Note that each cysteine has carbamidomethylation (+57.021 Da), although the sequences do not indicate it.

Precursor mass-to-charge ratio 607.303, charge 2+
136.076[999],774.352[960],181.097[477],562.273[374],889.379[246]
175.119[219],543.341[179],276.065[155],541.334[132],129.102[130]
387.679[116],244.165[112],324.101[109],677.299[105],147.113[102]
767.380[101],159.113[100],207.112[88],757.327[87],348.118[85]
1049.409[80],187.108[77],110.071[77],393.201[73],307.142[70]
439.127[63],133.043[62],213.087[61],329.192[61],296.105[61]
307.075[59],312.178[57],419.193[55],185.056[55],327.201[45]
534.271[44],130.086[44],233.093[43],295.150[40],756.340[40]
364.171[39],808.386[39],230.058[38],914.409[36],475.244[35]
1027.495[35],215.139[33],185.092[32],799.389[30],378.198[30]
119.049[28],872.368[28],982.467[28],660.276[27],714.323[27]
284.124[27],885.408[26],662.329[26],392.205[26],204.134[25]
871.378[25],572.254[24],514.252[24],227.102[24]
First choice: SVIDHQGAVCK
How sure: 90%
Elemental formula: C50H84N16O17S; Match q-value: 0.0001; From protein: DNA polymerase delta catalytic subunit (Pold1, P52431); Protein positions: 1015-1025; Organism: Mus musculus; Neutral mass: 1212.591 Da; Stretches of unproven order: S1-V2, G7-A8
Ions assigned: 110.071 is imm(H), 129.102 is y1-H2O, 130.086 is y1-NH3, 133.043 is imm(C(cam)), 147.113 is y1, 159.113 is a2, 187.108 is b2, 307.142 is y2, 514.252 is y9++, 534.271 is y5, 662.329 is y6, 799.389 is y7, 808.386 is b8, 914.409 is y8, 1027.495 is y9
Another precursor seems to contribute: YCDPDSYHR, charge 2, m/z 606.74; its peaks: 175.119 is y1, 312.178 is y2, 324.101 is b2, 439.127 is b3, 562.273 is y4, 677.299 is y5, 774.352 is y6, 889.379 is y7, 1049.409 is y8

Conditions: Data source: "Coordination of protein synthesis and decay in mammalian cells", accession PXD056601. The sample was prepared from Mus musculus. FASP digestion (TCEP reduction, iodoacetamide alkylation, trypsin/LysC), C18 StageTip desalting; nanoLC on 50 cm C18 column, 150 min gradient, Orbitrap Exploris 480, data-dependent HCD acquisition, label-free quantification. Digest: trypsin. The spectra come from Orbitrap Exploris 480, and fragmentation was by HCD.